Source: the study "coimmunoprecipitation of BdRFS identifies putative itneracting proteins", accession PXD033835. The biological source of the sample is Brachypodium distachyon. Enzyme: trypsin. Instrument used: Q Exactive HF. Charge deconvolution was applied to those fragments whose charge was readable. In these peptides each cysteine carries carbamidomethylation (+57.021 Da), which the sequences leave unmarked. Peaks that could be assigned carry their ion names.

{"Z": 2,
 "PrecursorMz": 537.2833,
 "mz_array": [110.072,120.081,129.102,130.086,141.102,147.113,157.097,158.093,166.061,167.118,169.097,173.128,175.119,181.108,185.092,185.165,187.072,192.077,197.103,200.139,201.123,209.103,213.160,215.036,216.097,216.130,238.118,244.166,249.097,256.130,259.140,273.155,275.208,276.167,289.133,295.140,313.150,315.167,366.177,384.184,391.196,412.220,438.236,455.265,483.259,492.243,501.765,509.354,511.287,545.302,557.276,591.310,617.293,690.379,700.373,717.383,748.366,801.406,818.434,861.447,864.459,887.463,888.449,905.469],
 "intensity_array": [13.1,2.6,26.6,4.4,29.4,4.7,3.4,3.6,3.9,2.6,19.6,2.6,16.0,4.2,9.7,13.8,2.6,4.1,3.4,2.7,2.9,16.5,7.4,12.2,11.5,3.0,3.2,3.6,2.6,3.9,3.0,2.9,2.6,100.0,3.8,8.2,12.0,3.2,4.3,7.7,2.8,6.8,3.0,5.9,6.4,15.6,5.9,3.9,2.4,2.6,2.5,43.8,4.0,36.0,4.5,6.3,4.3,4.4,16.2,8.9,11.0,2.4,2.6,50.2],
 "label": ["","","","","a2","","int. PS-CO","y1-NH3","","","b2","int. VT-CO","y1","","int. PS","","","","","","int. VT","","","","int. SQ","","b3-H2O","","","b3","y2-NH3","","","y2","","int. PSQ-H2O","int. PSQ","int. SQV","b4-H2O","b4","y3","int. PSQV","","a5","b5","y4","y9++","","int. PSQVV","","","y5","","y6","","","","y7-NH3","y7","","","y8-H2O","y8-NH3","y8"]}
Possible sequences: {"APSQVVTDTR": "very strong"}
Precursor mass error: +0.7 ppm; Bond coverage: 9 of 9; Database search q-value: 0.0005; Stretches of unproven order: none